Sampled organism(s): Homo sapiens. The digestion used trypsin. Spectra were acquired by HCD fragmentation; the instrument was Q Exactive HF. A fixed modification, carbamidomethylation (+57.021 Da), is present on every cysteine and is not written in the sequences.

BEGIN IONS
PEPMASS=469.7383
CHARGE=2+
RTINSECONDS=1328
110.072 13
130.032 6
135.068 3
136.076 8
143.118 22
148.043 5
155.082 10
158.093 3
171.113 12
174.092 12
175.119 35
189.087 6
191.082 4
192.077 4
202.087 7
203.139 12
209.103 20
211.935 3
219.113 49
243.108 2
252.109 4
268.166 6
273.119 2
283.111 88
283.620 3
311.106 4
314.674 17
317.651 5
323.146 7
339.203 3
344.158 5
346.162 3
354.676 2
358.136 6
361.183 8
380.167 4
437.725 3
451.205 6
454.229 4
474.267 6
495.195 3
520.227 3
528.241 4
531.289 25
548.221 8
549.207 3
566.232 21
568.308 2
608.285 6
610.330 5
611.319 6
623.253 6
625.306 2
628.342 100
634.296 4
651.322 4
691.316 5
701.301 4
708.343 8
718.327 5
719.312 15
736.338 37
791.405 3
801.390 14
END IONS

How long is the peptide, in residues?
9 residues.

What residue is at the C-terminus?
The residue is alanine (A).

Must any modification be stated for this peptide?
No modifications to list.

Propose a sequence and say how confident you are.
AHNQDLGLA
Match confidence: 98%

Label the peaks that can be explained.
110.072 immonium H, 203.139 y2, 209.103 b2, 283.620 b5^2, 323.146 b3, 358.136 int(NQD), 380.167 int(HNQ), 451.205 b4, 495.195 int(HNQD), 548.221 b5-H2O, 549.207 b5-NH3, 566.232 b5, 708.343 a7, 718.327 b7-H2O, 719.312 b7-NH3, 736.338 b7

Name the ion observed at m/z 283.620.
You are looking at b5^2 at m/z 283.620, which corresponds to the first 5 residues (AHNQD), charge 2+.

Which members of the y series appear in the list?
y2.